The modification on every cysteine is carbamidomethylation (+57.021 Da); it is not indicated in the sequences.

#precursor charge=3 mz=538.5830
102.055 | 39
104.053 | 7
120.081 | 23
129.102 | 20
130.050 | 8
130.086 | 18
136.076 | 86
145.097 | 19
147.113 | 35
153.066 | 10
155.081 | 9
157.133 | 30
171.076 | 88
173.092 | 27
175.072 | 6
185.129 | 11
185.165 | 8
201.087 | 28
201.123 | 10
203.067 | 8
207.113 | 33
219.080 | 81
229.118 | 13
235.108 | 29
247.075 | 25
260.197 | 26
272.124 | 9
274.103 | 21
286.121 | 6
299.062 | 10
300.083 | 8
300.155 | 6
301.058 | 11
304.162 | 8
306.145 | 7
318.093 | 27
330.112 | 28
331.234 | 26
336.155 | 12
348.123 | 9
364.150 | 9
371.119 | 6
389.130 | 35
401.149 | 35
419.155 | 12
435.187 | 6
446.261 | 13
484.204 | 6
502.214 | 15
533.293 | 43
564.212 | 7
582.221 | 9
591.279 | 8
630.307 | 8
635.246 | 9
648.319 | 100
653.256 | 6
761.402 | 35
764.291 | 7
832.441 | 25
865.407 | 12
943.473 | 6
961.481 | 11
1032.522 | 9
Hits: {"DMTAYAEALDSDALK": "99%"}
Calculated monoisotopic mass: 1612.7291 Da
Error: -1.2 ppm
Backbone bonds with an ion: 13 of 14
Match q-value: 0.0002
Measured neutral mass: 1612.727 Da
Assignments: 648.319 is y6, 136.076 is immonium Y, 219.080 is a2, 533.293 is y5, 102.055 is immonium E, 389.130 is internal-DSDA, 401.149 is b4-H2O, 147.113 is y1, 761.402 is y7, 207.113 is internal-AY-CO, 157.133 is internal-AL-CO, 235.108 is internal-AY, 330.112 is b3-H2O, 201.087 is internal-AE, 173.092 is internal-TA, 318.093 is internal-DSD, 331.234 is y3, 260.197 is y2, 247.075 is b2, 832.441 is y8, 274.103 is internal-SDA, 129.102 is y1-H2O, 145.097 is internal-TA-CO, 130.086 is y1-NH3, 229.118 is internal-LD, 446.261 is y4, 419.155 is b4, 336.155 is internal-TAY, 185.129 is internal-AL, 961.481 is y9, 201.123 is internal-LD-CO, 635.246 is b6-H2O, 364.150 is internal-YAE, 155.081 is internal-TA-H2O, 582.221 is b5, 1032.522 is y10, 348.123 is b3, 272.124 is internal-AEA, 630.307 is y6-H2O, 203.067 is internal-DS, 300.083 is internal-DSD-H2O, 564.212 is b5-H2O, 104.053 is immonium M, 764.291 is b7-H2O, 306.145 is internal-AYA, 300.155 is internal-ALD, 653.256 is b6, 435.187 is internal-AYAE, 943.473 is y9-H2O, 175.072 is internal-DS-CO

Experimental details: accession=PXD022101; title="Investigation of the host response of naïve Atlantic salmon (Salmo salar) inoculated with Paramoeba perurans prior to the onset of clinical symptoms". The material is from Salmo salar. Experimental condition: material: blood serum. Digestion was done with trypsin. Recorded with HCD fragmentation (instrument: Q Exactive).